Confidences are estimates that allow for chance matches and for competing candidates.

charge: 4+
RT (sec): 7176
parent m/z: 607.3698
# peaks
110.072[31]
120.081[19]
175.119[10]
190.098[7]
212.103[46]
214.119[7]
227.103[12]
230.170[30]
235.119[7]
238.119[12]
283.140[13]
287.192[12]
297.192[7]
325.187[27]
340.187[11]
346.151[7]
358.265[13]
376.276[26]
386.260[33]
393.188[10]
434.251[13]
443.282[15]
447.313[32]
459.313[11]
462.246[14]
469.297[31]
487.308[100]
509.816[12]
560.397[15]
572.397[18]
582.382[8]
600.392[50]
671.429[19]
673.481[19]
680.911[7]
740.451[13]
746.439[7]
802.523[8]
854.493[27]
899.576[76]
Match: no peptide assigned
Measured neutral mass: 2425.450 Da

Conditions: Biological source: Homo sapiens. The proteins were cleaved with trypsin. Acquisition details: instrument Q Exactive HF, fragmentation HCD.